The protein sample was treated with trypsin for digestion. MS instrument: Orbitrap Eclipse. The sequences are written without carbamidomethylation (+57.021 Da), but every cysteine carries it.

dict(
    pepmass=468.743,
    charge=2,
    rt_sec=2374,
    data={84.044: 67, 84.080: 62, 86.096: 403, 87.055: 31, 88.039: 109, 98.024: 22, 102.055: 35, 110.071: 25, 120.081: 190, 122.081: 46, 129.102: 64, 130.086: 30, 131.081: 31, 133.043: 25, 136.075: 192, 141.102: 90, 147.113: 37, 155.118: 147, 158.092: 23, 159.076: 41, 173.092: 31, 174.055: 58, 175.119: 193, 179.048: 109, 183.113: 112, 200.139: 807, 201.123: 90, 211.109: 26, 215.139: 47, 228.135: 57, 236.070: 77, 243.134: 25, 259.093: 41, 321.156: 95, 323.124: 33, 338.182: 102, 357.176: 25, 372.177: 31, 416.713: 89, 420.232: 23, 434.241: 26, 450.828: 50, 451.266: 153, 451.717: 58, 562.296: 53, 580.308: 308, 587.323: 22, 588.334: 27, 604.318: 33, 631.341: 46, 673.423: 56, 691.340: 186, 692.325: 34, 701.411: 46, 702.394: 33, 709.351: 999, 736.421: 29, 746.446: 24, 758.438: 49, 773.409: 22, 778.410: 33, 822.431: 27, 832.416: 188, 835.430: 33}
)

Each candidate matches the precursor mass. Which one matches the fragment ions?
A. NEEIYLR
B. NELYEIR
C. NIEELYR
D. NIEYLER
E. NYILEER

(C)
Matched fragment ions of the b and y series: 3 for A, 4 for B, 8 for C, 6 for D and 2 for E.

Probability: 99%
Peak identities: 175.119 y1 +R | 338.182 y2 +Y | 451.266 y3 +L | 580.308 y4 +E | 709.351 y5 +E | 822.431 y6 +I | 228.135 b2 +NI | 357.176 b3 +E | 158.092 y1-NH3 | 321.156 y2-NH3 | 434.241 y3-NH3 | 562.296 y4-H2O | 691.340 y5-H2O | 692.325 y5-NH3 | 211.109 b2-NH3 | 87.055 a1 | 200.139 a2 | 215.139 internal-IE-CO | 243.134 internal-IE | 259.093 internal-EE | 372.177 internal-IEE | 84.044 immonium E-H2O | 86.096 immonium L/I | 102.055 immonium E | 136.075 immonium Y